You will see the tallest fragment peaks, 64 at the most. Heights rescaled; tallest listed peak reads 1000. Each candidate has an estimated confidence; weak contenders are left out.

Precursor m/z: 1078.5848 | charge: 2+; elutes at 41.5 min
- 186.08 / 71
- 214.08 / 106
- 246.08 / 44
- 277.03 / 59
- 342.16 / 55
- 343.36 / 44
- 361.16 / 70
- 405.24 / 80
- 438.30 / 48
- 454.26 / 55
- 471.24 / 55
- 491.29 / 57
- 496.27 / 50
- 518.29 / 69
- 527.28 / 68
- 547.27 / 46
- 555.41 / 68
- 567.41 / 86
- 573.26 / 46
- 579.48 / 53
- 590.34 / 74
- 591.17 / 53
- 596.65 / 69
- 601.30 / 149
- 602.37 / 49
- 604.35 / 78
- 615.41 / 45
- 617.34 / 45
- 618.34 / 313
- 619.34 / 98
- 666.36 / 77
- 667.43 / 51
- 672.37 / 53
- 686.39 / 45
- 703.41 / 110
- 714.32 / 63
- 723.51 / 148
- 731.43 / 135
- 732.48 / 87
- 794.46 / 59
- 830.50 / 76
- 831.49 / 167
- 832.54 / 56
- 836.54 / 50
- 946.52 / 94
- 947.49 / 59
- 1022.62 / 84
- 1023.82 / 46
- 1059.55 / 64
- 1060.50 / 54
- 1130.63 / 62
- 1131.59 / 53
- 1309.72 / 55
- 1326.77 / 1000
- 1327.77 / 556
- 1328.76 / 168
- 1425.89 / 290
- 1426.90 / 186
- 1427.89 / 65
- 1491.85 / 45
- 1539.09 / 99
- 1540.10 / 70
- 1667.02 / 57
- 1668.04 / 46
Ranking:
1. NVFEGAIVPVAIDGAVIAN(+0.98)GTK, 90%
PTMs: deamidation on N19
Formula: C97H158N24O31
Precursor error: +1.2 ppm
Explained intensity: 70%
Cleavages seen: 15 of 21
Neutral mass: 2155.155 Da
Order not fixed by the main ion series: N1-V2, G14-A15, A18-K22
Matched peaks:
- 186.08 / 71 a2
- 214.08 / 106 b2
- 246.08 / 44 ?
- 277.03 / 59 ?
- 342.16 / 55 ?
- 343.36 / 44 ?
- 361.16 / 70 b3
- 405.24 / 80 ?
- 438.30 / 48 ?
- 454.26 / 55 ?
- 471.24 / 55 ?
- 491.29 / 57 y5
- 496.27 / 50 ?
- 518.29 / 69 ?
- 527.28 / 68 ?
- 547.27 / 46 b5
- 555.41 / 68 ?
- 567.41 / 86 ?
- 573.26 / 46 ?
- 579.48 / 53 ?
- 590.34 / 74 a6
- 591.17 / 53 ?
- 596.65 / 69 ?
- 601.30 / 149 b6-NH3
- 602.37 / 49 b6-NH3 iso1
- 604.35 / 78 y6
- 615.41 / 45 y13^2
- 617.34 / 45 ?
- 618.34 / 313 b6
- 619.34 / 98 b6 iso1
- 666.36 / 77 ?
- 667.43 / 51 ?
- 672.37 / 53 ?
- 686.39 / 45 y7-NH3
- 703.41 / 110 y7
- 714.32 / 63 b7-NH3
- 723.51 / 148 ?
- 731.43 / 135 b7
- 732.48 / 87 ?
- 794.46 / 59 ?
- 830.50 / 76 b8
- 831.49 / 167 y9
- 832.54 / 56 y9 iso1
- 836.54 / 50 ?
- 946.52 / 94 y10
- 947.49 / 59 y10 iso1
- 1022.62 / 84 ?
- 1023.82 / 46 ?
- 1059.55 / 64 y11
- 1060.50 / 54 y11 iso1
- 1130.63 / 62 y12
- 1131.59 / 53 y12 iso1
- 1309.72 / 55 y14-NH3
- 1326.77 / 1000 y14
- 1327.77 / 556 y14 iso1
- 1328.76 / 168 ?
- 1425.89 / 290 y15
- 1426.90 / 186 y15 iso1
- 1427.89 / 65 ?
- 1491.85 / 45 ?
- 1539.09 / 99 y16
- 1540.10 / 70 y16 iso1
- 1667.02 / 57 y18
- 1668.04 / 46 y18 iso1

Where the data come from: The sample: organism: enrichment culture (Acetobacterium wieringae and Comamonas sp.); material: cells; medium: H2/bicarbonate minimal medium; treatment: no isoprene; time: 10 days. The digesting enzyme was trypsin. The measurements used Orbitrap Fusion Lumos as the mass spectrometer and HCD for fragmentation. Low-resolution MS/MS; allow 0.5 m/z on fragment masses.